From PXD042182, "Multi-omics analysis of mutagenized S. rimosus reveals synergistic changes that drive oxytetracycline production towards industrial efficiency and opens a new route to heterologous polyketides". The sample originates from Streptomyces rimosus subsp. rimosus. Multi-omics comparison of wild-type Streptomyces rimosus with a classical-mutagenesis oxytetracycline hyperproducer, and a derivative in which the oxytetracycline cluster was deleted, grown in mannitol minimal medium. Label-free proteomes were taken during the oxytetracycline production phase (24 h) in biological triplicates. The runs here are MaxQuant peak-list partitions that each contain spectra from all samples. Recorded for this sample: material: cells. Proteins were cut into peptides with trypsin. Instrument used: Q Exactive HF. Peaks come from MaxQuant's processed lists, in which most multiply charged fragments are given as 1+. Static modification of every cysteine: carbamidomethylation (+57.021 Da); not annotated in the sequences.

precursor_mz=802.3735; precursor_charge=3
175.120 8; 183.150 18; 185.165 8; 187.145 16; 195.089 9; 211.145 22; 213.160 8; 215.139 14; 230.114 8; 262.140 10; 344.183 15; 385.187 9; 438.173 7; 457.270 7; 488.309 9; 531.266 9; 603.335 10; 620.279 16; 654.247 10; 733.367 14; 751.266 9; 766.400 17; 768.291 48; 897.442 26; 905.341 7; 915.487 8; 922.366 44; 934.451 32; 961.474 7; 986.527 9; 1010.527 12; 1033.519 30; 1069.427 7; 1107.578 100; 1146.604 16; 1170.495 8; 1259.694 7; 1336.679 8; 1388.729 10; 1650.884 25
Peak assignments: 1107.58: y9, 768.29: b7, 922.37: b9, 897.44: y7, 211.15: internal PL, 183.15: internal PL-CO, 766.40: y6, 620.28: internal PLMYD, 733.37: y12-H2O++, 1010.53: y8, 262.14: y2, 603.34: y5, 654.25: b6, 195.09: b2, 488.31: y4, 751.27: b7-NH3, 230.11: internal TQ, 1336.68: y11, 905.34: b9-NH3, 438.17: b4, 1069.43: b10
Ranking: {"GHNETDNPGFTQPLMYDLIDK": 0.99}
Chemical formula: C105H157N27O36S; Calculated mass: 2404.1005 Da; Intensity explained: 62%; Backbone bonds with an ion: 13 of 20; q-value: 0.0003; Protein's organism: Streptomyces rimosus; Measured neutral mass: 2404.099 Da